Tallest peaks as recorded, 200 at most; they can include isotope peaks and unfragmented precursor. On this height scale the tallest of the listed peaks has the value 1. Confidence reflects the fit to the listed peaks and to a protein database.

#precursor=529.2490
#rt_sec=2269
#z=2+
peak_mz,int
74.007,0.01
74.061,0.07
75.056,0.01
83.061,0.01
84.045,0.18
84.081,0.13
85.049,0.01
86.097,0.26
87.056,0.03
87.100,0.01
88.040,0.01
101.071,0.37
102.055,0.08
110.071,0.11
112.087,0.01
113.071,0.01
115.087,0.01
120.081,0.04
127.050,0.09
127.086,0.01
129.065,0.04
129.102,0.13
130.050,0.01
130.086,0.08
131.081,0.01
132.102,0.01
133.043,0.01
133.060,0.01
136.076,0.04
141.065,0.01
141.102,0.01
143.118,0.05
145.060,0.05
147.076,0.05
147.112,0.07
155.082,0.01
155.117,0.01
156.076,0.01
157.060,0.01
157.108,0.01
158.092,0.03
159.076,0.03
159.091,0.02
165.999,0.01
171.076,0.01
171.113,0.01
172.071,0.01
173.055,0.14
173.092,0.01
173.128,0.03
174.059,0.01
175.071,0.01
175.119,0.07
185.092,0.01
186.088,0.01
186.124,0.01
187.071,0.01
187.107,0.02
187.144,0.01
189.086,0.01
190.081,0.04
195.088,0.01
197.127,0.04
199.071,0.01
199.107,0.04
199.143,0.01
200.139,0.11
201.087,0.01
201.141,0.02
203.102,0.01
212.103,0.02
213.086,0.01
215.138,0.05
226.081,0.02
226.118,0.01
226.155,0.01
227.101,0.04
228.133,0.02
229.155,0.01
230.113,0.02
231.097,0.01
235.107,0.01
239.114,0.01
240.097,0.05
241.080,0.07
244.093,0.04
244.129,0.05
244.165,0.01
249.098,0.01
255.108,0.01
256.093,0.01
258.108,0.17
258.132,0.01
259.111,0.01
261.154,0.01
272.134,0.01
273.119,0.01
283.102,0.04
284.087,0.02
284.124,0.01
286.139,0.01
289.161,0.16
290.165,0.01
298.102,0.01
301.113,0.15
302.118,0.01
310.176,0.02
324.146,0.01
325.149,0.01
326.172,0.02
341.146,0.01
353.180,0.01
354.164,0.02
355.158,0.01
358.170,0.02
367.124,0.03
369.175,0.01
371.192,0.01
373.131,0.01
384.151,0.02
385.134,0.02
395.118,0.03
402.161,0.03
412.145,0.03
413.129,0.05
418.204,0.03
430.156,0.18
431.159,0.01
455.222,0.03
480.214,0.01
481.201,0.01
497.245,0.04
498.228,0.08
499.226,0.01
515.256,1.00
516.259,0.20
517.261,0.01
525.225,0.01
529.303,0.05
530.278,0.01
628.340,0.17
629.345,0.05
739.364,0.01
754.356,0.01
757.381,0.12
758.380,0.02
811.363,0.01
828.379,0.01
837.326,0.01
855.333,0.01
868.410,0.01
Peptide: GDQEIPEGGR
Estimated probability: 99%
Alternative assignments: nothing close
Precursor error: -0.1 ppm | From protein: Titin isoform X1 (ttn.1, A0AC58GHJ4) | Organism: Danio rerio | Neutral mass: 1056.483 Da | Residues whose order the peaks leave open: G1-D2
Assignments:
175.119,y1
289.161,y3
418.204,y4
515.256,y5
258.132,y5++
628.340,y6
757.381,y7
173.055,b2
301.113,b3
430.156,b4
157.108,y1-H2O
158.092,y1-NH3
272.134,y3-NH3
497.245,y5-H2O
498.228,y5-NH3
868.410,y8-NH3
283.102,b3-H2O
284.087,b3-NH3
412.145,b4-H2O
413.129,b4-NH3
525.225,b5-H2O
145.060,a2
273.119,a3
402.161,a4
159.076,int. EG-CO
187.071,int. EG
199.107,int. PE-CO
227.101,int. PE
230.113,int. QE-CO
240.097,int. QE-H2O
244.093,int. DQ
258.108,int. QE
284.124,int. PEG
341.146,int. PEGG
353.180,int. QEI-H2O
371.192,int. QEI
373.131,int. DQE
84.045,immonium E-H2O
86.097,immonium L/I
88.040,immonium D
101.071,immonium Q
102.055,immonium E
112.087,immonium R-NH3
85.049,immonium E-H2O 13C
87.100,immonium L/I 13C
174.059,b2 13C
259.111,int. QE 13C
290.165,y3 13C
302.118,b3 13C
431.159,b4 13C
516.259,y5 13C
517.261,y5 13C2
629.345,y6 13C
758.380,y7 13C

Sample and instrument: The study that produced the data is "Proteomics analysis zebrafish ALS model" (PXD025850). This sample is of Danio rerio origin. Conditions of this sample: material: whole larvae; time: 6 days post fertilization. Proteins were proteolysed with trypsin. Acquisition instrument: Q Exactive.